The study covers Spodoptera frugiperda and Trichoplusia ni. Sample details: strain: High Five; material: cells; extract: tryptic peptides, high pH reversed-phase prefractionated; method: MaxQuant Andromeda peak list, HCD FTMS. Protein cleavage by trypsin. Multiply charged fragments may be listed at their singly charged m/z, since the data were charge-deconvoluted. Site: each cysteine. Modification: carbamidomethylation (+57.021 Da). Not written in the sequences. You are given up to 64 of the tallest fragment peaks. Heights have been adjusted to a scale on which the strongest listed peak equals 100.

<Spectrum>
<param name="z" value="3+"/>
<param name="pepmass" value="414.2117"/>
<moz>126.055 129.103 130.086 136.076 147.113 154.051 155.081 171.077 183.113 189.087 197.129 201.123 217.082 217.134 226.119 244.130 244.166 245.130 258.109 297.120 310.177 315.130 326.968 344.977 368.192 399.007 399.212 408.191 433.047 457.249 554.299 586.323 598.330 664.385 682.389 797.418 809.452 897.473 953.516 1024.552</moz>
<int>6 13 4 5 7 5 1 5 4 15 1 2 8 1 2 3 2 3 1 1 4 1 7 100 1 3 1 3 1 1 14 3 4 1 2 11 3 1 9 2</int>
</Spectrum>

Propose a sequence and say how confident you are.
SEAGVDKPFYK
Match probability: 99%

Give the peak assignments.
129.103 -> y1-H2O, 130.086 -> y1-NH3, 136.076 -> Imm-Y, 147.113 -> y1, 189.087 -> a2, 217.082 -> b2, 258.109 -> internal EAG, 310.177 -> y2, 399.212 -> y6(2+), 408.191 -> internal PFY, 457.249 -> y3, 554.299 -> y4, 682.389 -> y5, 797.418 -> y6, 953.516 -> y8, 1024.552 -> y9

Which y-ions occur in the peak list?
y1, y2, y3, y4, y5, y6, y8 and y9.

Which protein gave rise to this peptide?
Cytosolic purine 5'-nucleotidase isoform X1 (LOC113497953, A0A7E5VZ43, Trichoplusia ni), residues 50 to 60.